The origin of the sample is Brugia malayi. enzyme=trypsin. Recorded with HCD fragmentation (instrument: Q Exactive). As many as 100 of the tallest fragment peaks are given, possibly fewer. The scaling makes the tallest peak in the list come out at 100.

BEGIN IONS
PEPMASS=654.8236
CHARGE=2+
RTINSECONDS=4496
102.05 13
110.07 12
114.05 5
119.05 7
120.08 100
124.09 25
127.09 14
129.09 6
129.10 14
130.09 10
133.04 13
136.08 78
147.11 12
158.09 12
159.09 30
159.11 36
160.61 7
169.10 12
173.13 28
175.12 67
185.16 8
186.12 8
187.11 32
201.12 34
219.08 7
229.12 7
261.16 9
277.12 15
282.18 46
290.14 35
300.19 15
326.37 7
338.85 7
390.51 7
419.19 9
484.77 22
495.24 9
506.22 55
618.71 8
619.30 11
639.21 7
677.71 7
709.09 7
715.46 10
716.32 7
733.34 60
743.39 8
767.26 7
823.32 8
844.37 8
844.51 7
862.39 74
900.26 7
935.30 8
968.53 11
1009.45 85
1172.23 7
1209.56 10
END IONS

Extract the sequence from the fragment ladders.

A precursor at m/z 654.8236 with charge 2+ means a neutral mass of 1307.633 Da.

We read the y series from the C-terminus, starting from water plus a proton (19.018):
y1 175.12: +156.10 = R
y2 290.14: +115.02 = D
y3 419.19: +129.05 = E
y4 506.22: +87.03 = S
y5 619.30: +113.08 = L/I
y6 733.34: +114.04 = N
y7 862.39: +129.05 = E
y8 1009.45: +147.06 = F
y10 1209.56: +200.11 = a gap that fits L/I + S, or T + V (order open)
Going from the last y ion to the whole peptide (MH+): 99.08 = V

b series, read from the N-terminus, starting from a proton (1.007):
b2 187.11: +186.10 = a gap that fits S + V (order open)
b3 300.19: +113.08 = L/I

The complement of y 1209.56 lies 87.02 from b 187.11: S

Assigned peptide VSLFENLSEDR, theoretical mass 1307.636 Da. Telling L from I takes more than these masses.

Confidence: high
What each peak is:
Imm-E 102.05
Imm-F 120.08
y1-NH3 158.09
a2 159.11
b2-H2O 169.10
int. SL-CO 173.13
y1 175.12
b2 187.11
int. SL 201.12
int. LF 261.16
int. FE 277.12
b3-H2O 282.18
y2 290.14
b3 300.19
y3 419.19
y4 506.22
y5 619.30
y6-NH3 716.32
y6 733.34
y7 862.39
y8 1009.45
y10 1209.56